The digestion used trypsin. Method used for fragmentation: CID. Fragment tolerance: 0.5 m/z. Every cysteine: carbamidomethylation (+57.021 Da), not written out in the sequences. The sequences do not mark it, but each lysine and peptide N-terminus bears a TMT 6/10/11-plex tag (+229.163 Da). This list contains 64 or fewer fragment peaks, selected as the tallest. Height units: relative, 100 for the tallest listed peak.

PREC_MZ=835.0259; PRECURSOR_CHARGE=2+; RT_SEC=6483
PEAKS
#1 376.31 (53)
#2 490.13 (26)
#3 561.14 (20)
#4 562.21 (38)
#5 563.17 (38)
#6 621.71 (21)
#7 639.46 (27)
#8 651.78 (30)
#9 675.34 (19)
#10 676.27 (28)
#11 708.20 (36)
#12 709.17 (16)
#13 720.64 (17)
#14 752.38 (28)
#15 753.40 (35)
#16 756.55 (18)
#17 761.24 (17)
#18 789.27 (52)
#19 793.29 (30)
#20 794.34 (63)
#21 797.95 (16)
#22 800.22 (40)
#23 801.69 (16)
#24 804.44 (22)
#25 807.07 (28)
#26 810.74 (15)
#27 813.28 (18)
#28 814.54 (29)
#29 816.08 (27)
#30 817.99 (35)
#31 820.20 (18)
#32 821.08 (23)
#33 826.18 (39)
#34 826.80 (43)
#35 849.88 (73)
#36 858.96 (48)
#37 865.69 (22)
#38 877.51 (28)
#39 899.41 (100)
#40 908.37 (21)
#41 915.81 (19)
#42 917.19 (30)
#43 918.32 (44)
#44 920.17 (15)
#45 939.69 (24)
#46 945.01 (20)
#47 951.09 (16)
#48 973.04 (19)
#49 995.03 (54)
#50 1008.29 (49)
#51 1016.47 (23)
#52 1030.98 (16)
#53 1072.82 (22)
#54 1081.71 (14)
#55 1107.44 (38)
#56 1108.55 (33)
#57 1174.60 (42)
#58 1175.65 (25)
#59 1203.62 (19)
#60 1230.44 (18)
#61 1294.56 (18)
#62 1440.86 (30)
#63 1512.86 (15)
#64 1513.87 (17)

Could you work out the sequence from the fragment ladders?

The precursor has m/z 835.0259 and charge 2+, which gives a neutral mass of 1668.037 Da.

y ladder, read from the C-terminal end, beginning with water plus a proton (19.018):
y1 376.31: +357.29 = K(+229.16)
y2 562.21: +185.90 = W
y3 675.34: +113.13 = L/I
y4 804.44: +129.10 = E
y5 917.19: +112.75 = L/I
Step from the final y ion to the whole peptide (MH+): 751.85 = an unassigned stretch

Here is the b series, read from the N-terminus and starting from a proton (1.007):
b 639.46: +638.45 = an unassigned stretch
b 752.38: +112.92 = L/I
b 1107.44: +355.06 = an unassigned stretch
Last b ion to MH+ minus water: 543.59 = a mass that would fit K(+229.16) + W

The steps fix <638.45>LLELWK, where a mass stands for residues that they leave open. L is written for L/I.

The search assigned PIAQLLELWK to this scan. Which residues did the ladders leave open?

638.45 Da is [TMT6plex]-PIAQ, whose residues add up to 638.395.
Its calculated mass is 1668.038 Da, and the precursor gives 1668.037.

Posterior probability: 99%
Marked peaks:
376.31 → y1+
826.18 → p-H2O++
1107.44 → b8+
562.21 → y2+
1108.55 → b8+ isotope
917.19 → y5+
752.38 → b5+
639.46 → b4+
804.44 → y4+
675.34 → y3+